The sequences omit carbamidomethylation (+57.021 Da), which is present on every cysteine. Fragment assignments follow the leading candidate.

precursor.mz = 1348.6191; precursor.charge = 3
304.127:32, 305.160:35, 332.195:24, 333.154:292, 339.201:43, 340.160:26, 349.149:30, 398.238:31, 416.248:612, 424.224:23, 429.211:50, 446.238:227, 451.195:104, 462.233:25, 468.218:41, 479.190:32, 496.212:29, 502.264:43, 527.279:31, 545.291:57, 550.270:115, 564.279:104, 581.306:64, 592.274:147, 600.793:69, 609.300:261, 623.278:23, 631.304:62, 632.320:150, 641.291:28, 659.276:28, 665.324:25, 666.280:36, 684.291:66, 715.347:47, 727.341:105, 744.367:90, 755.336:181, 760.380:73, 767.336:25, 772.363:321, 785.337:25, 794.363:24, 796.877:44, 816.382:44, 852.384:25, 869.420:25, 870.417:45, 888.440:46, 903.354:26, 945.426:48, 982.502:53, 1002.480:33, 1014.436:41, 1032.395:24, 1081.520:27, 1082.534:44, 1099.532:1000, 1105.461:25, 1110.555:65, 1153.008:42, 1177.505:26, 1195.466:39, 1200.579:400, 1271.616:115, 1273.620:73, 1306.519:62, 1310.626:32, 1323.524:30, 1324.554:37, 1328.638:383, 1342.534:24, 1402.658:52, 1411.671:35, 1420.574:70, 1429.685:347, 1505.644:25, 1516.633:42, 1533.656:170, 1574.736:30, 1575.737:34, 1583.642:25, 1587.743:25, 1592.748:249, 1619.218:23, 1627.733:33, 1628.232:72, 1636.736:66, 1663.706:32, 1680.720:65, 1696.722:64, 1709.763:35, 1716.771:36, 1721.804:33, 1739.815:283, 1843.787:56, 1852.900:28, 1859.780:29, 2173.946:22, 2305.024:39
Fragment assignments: 1099.532 -> y10; 416.248 -> y4; 1200.579 -> y11; 1328.638 -> y13; 1429.685 -> y14; 772.363 -> b6; 333.154 -> b3; 1739.815 -> y16; 609.300 -> b5; 1592.748 -> y15; 446.238 -> b4; 755.336 -> b6-NH3; 632.320 -> y6; 592.274 -> b5-NH3; 1271.616 -> y12; 550.270 -> y10 2+; 744.367 -> a6; 1273.620 -> b10; 760.380 -> y7; 1628.232 -> y29-NH3 2+; 600.793 -> y11 2+; 684.291 -> int. PNQQSE; 1636.736 -> y29 2+; 1110.555 -> b9; 581.306 -> a5; 631.304 -> int. PIQYE; 545.291 -> y5; 982.502 -> b8; 1402.658 -> b11; 429.211 -> b4-NH3; 715.347 -> y14 2+; 888.440 -> y8; 870.417 -> y16 2+; 796.877 -> y15 2+; 502.264 -> int. YPIQ; 339.201 -> int. PIQ; 468.218 -> int. PNQQ; 2305.024 -> b19; 1716.771 -> b14; 1709.763 -> y30-NH3 2+; 1411.671 -> y14-H2O; 305.160 -> a3; 1575.737 -> y15-H2O 13C; 1002.480 -> y9; 1721.804 -> y16-H2O; 1627.733 -> y29-H2O 2+; 1310.626 -> y13-H2O; 398.238 -> y4-H2O; 527.279 -> y5-H2O; 1574.736 -> y15-H2O; 1859.780 -> b15-NH3; 1852.900 -> y17; 1081.520 -> y10-H2O; 340.160 -> int. PNQ; 1587.743 -> b13; 852.384 -> b7-NH3; 869.420 -> b7; 332.195 -> int. AFL; 424.224 -> int. FLY
Top candidate: NAFLYYPIQYEGQECSNNIFYTGATPNQQSEPATK, probability 0.99
PTMs: only the fixed ones; Formula: C180H259N45O60S; Mass error: +0.9 ppm; Intensity explained: 80%; Observed mass: 4042.835 Da

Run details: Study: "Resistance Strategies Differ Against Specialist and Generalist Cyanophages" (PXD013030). The digest was prepared with trypsin. Tandem mass spectra were obtained on Q Exactive by means of HCD fragmentation.